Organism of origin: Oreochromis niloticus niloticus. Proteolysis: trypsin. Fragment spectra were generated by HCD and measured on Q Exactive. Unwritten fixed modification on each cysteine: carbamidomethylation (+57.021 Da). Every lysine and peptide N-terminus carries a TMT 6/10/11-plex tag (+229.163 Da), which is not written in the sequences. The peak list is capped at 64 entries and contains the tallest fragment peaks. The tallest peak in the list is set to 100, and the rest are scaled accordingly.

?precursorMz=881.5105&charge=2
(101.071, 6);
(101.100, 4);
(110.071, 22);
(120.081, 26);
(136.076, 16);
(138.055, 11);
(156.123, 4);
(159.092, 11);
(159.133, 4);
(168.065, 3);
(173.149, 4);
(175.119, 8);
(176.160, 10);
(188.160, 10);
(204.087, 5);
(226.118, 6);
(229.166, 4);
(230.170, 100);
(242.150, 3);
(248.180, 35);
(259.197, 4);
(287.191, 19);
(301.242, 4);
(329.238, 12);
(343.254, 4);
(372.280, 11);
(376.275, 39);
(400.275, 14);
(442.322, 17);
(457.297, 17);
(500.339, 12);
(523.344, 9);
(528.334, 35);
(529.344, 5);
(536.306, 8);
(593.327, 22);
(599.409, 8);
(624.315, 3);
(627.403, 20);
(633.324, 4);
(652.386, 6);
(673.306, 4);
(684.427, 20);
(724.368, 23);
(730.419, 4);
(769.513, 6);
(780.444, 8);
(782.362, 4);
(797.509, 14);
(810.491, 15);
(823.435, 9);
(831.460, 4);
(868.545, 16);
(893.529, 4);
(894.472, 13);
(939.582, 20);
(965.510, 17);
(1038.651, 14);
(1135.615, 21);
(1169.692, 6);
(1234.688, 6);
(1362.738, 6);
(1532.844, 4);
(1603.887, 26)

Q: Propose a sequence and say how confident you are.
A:
  GLGAVGLAAVMGCK	confident

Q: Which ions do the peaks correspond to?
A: [(230.170, "intact tag"), (242.150, "internal LGA"), (259.197, "a1"), (287.191, "b1"), (372.280, "a2"), (376.275, "y1"), (400.275, "b2"), (457.297, "b3"), (500.339, "a4"), (528.334, "b4"), (536.306, "y2"), (593.327, "y3"), (599.409, "a5"), (627.403, "b5"), (684.427, "b6"), (724.368, "y4"), (769.513, "a7"), (797.509, "b7"), (823.435, "y5"), (868.545, "b8"), (894.472, "y6"), (939.582, "b9"), (965.510, "y7"), (1038.651, "b10"), (1135.615, "y9"), (1169.692, "b11"), (1234.688, "y10"), (1362.738, "y12")]

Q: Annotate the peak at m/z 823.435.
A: Ion y5 is the peak at m/z 823.435: the last 5 residues (VMGCK), charge 1+.